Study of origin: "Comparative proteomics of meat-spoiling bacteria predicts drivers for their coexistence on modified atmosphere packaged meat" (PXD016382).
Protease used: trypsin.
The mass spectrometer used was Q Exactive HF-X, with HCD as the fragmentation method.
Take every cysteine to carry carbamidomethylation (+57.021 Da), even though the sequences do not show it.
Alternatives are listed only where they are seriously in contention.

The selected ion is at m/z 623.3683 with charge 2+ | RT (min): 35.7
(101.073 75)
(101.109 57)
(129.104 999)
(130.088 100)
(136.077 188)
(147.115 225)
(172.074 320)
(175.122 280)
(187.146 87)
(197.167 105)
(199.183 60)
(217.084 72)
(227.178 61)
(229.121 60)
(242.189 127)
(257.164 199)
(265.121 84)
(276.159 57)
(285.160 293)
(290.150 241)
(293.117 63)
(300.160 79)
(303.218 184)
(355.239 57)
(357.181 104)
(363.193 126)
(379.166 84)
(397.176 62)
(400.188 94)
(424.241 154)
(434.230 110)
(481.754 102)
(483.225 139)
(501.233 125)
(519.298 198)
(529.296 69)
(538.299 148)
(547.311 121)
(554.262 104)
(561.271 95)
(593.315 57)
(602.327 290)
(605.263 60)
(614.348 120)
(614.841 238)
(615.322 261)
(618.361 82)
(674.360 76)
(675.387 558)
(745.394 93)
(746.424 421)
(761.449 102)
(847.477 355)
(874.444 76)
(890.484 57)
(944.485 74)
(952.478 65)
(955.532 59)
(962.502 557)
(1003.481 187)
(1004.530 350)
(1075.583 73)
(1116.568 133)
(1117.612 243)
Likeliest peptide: KLNETILASEK 0.90
Bond coverage: 9 of 10 | Organism: Carnobacterium maltaromaticum | Observed mass: 1244.722 Da | Order not shown by the fragments: T5-I6
Fragment assignments:
| m/z | ion |
|---|---|
| 101.109 | a1 |
| 129.104 | y1-18 |
| 130.088 | y1-17 |
| 147.115 | y1 |
| 242.189 | b2 |
| 276.159 | y2 |
| 357.181 | int. LNE |
| 363.193 | y3 |
| 434.230 | y4 |
| 529.296 | y5-18 |
| 547.311 | y5 |
| 614.348 | prec-18^2 |
| 614.841 | prec-17^2 |
| 761.449 | y7 |
| 890.484 | y8 |
| 1004.530 | y9 |
| 1117.612 | y10 |